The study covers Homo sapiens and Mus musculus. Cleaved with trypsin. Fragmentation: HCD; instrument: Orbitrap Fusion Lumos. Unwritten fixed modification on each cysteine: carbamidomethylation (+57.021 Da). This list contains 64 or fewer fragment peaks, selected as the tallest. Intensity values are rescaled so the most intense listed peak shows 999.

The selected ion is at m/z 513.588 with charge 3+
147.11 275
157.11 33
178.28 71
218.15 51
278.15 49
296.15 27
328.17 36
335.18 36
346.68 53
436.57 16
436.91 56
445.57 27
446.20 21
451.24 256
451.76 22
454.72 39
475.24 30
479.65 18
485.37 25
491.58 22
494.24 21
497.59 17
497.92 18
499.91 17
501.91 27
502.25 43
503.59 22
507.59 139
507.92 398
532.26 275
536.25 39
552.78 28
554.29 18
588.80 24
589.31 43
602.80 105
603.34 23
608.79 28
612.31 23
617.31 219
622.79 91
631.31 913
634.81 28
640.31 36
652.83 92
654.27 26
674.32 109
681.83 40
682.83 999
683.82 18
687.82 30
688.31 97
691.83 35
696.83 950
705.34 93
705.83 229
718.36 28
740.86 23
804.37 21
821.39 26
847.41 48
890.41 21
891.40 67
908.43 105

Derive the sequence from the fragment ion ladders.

The precursor appears at m/z 513.588 with charge 3+; its neutral mass is 1537.742 Da.

y ions in order from the C-terminus, measured from water plus a proton (19.018):
y1 147.11: +128.09 = K
y2 278.15: +131.04 = M
y3 335.18: +57.03 = G
y5 536.25: +201.07 = maybe N + S; order not shown
y7 821.39: +285.14 = maybe E + R, or V + W; order not shown
y8 908.43: +87.04 = S
Difference between MH+ and the last y ion: 630.32 = residues left unassigned

The b-ion series, read from the N-terminus, with a start of 1.007 (one proton):
b? 328.17: +327.16 = residues left unassigned
b? 475.24: +147.07 = F
b? 532.26: +57.02 = G
b? 718.36: +186.10 = maybe S + V; order not shown
b? 847.41: +129.05 = E

Joining the ladders at b 532.26 and y 908.43: 99.07 = V
Joining the ladders at b 847.41 and y 536.25: 156.10 = R

Putting the steps together: [gap 327.16]FGVSER[gap 201.07]GMK. This is not a full sequence.

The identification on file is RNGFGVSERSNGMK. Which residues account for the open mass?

RNG weighs 327.166, for the gap of 327.16.
SN weighs 201.075, for the gap of 201.07.
Calculated mass 1537.742 Da; observed 1537.742 Da.

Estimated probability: 0.99
Interpreted peaks: 147.11 -> y1; 278.15 -> y2; 328.17 -> b3; 335.18 -> y3; 346.68 -> y6(2+); 446.20 -> y8-17(2+); 454.72 -> y8(2+); 475.24 -> b4; 502.25 -> b9(2+); 507.59 -> precursor-18(3+); 507.92 -> precursor-17(3+); 532.26 -> b5; 536.25 -> y5; 602.80 -> b11(2+); 622.79 -> b12-17(2+); 631.31 -> b12(2+); 634.81 -> y12(2+); 682.83 -> y13-18(2+); 687.82 -> b13-18(2+); 688.31 -> b13-17(2+); 691.83 -> y13(2+); 696.83 -> b13(2+); 718.36 -> b7; 804.37 -> y7-17; 821.39 -> y7; 847.41 -> b8; 890.41 -> y8-18; 891.40 -> y8-17; 908.43 -> y8